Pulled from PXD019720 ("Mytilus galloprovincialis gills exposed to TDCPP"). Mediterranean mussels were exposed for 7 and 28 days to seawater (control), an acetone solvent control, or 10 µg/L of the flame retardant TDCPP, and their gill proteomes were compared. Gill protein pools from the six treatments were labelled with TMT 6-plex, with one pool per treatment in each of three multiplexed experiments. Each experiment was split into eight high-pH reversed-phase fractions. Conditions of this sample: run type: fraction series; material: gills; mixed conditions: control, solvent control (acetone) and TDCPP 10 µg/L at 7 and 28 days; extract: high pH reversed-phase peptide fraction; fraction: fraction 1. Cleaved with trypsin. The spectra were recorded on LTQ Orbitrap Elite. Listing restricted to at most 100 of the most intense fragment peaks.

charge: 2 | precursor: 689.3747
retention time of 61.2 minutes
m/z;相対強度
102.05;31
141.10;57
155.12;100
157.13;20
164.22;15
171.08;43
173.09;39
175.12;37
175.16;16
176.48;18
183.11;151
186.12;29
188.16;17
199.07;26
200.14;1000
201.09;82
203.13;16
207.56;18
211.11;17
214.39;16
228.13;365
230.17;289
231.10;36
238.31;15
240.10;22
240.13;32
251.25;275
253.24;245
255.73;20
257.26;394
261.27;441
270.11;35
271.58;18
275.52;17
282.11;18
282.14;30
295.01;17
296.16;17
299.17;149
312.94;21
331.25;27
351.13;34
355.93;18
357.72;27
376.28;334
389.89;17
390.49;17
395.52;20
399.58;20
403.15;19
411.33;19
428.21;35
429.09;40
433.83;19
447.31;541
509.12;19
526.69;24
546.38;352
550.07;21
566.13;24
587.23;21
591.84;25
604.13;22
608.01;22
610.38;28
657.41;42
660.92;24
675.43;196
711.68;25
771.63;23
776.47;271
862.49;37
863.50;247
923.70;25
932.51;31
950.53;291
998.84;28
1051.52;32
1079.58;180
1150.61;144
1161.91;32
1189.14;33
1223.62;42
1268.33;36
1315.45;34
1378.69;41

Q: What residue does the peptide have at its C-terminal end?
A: The residue is lysine (K).

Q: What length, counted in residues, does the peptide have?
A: The peptide has 11 residues.

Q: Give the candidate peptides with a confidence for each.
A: NIAESSTEVAK(+229.16) [0.99]

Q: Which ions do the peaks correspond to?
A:
376.28: y1
447.31: y2
546.38: y3
675.43: y4
776.47: y5
863.50: y6
950.53: y7
1079.58: y8
1150.61: y9
228.13: b2
299.17: b3
428.21: b4
657.41: y4-H2O
211.11: b2-NH3
282.14: b3-NH3
200.14: a2
173.09: int. AE-CO
201.09: int. AE
231.10: int. TE
102.05: E immonium
230.17: whole tag

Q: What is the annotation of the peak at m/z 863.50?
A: The peak at m/z 863.50 is the ion y6, which here means the last 6 residues (STEVAK), charge 1+.

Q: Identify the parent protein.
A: Vinculin (MGAL_10B058989, A0A8B6BJ49), residues 845 to 855 (not unique: other genes encoding it, 1).

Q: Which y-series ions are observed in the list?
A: y1, y2, y3, y4, y5, y6, y7, y8 and y9.